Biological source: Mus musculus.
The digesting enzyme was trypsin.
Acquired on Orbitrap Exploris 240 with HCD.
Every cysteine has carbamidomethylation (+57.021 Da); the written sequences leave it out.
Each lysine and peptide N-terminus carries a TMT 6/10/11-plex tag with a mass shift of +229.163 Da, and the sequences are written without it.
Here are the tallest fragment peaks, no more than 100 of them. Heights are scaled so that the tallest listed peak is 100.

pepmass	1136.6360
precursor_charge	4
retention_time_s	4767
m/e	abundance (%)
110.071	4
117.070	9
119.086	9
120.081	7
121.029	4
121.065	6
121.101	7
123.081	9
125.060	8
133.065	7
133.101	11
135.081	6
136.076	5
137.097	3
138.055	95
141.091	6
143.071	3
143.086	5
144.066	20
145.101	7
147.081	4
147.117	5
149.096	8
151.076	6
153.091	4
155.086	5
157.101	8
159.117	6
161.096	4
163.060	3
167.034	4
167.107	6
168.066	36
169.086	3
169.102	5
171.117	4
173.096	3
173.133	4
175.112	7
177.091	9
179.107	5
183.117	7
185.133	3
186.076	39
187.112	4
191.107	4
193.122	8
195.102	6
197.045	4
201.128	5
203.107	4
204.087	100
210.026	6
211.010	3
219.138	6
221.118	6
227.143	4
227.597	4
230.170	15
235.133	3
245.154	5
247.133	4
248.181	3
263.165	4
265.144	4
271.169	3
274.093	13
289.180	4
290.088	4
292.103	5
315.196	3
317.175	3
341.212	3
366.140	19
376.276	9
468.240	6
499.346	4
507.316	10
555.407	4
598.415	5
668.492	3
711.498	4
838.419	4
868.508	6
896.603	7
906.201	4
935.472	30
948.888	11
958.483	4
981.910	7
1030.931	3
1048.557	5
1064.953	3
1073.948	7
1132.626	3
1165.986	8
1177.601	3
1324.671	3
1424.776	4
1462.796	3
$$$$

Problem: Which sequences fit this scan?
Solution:
  GIVVLAQSYKENEIKENIQVFEFELPSEDMK | very strong, 99%

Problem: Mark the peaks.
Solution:
mz,ion
935.472,y6
230.170,tag ion
948.888,b19(3+)
507.316,y2
376.276,y1
1165.986,b24(3+)
1073.948,b22(3+)
981.910,b20(3+)
120.081,F immonium
468.240,y6(2+)
868.508,b17(3+)
136.076,Y immonium
1048.557,y7
598.415,b4
906.201,b18(3+)
838.419,y5
711.498,b5
499.346,b3
1030.931,b21(3+)
1324.671,y9
1177.601,y8

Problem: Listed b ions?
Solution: b3, b4, b5, b17, b18, b19, b20, b21, b22 and b24.

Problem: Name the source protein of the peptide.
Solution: Aldo-keto reductase family 1, member C19 (Akr1c19, G3X9Y6), residues 264 to 294.

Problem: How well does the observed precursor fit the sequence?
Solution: Against the calculated m/z of 1136.6259, the error is +8.9 ppm.

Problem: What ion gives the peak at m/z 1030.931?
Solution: What appears at m/z 1030.931 is b21(3+), namely the first 21 residues (GIVVLAQSYKENEIKENIQVF), charge 3+.